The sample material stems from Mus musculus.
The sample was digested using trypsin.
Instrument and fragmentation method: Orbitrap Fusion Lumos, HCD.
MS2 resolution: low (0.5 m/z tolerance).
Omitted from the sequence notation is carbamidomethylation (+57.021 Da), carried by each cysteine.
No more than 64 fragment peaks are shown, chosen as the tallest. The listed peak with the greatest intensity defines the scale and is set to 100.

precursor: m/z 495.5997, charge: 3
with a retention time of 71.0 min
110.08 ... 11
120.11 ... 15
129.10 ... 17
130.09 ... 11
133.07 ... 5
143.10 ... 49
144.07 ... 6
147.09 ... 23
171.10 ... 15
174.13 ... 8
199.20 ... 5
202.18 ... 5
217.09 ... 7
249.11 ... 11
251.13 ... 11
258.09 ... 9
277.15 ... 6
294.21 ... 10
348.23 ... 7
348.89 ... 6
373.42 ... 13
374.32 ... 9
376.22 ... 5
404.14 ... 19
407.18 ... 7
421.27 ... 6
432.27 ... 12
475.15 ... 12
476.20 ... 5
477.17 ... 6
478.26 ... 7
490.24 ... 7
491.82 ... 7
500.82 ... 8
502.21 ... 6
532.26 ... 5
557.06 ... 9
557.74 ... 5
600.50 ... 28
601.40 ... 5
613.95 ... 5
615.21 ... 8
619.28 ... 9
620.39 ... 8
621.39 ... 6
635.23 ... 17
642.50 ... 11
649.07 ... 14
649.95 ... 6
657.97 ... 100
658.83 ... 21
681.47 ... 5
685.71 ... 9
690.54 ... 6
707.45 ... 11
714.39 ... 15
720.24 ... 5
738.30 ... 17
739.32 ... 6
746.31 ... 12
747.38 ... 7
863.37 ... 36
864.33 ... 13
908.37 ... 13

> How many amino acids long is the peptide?
14 residues long.

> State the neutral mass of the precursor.
1483.777 Da, found by subtracting 1.00728 from the m/z and multiplying the difference by 3.

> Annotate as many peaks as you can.
147.09  y1 +K
475.15  y4 +SIQ
532.26  y5 +G
619.28  y6 +S
863.37  y8 +PF
432.27  y8^2
500.82  y9^2 +H
557.06  y10^2 +L
613.95  y11^2 +I
642.50  y12^2 +G
685.71  y13^2 +S
202.18  b2 +NS
477.17  b9^2
258.09  y2-NH3
174.13  a2
110.08  imm H
120.11  imm F
476.20  y4 13C
864.33  y8 13C

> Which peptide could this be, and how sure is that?
NSGILHPFSGSIQK [99%]

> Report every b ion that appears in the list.
b2 and b9.

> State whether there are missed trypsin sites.
No, none.

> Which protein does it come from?
Pikachurin (Egflam, Q4VBE4), residues 748 to 761.

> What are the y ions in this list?
y1, y4, y5, y6, y8, y9, y10, y11, y12 and y13.